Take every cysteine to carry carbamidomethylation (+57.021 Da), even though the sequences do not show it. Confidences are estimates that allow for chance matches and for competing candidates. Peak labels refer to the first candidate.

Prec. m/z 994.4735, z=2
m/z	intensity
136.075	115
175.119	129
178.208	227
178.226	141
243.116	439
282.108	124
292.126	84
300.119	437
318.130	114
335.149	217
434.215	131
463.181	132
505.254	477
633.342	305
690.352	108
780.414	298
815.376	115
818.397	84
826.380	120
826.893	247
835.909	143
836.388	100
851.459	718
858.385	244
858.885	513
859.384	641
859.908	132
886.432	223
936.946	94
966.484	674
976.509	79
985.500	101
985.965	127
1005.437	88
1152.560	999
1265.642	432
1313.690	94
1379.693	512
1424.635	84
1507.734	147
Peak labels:
175.119  y1
335.149  y2
434.215  y3
505.254  y4
633.342  y5
780.414  y6
851.459  y7
966.484  y8
1152.560  y9
1265.642  y10
1379.693  y11
690.352  y11++
1507.734  y12
835.909  y13++
886.432  y14++
936.946  y15++
318.130  b3
836.388  b7
826.893  y13-H2O++
300.119  b3-H2O
463.181  b4-H2O
1005.437  b8-NH3
985.965  precursor-NH3++
292.126  YQ internal
136.075  Imm-Y
Peptide call: DTTYQNLWDAFKAVCR
Confidence in the match: 0.99
Modifications: only the fixed ones
Chemical formula: C88H130N24O27S
Mass error: +3.3 ppm
Matched intensity: 69%
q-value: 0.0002
Order not shown by the fragments: none

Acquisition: Experimental condition: run type: standard; material: synthetic tryptic peptide pool. Run on Orbitrap Fusion ETD, fragmented with HCD. These are synthetic peptides, not a digest.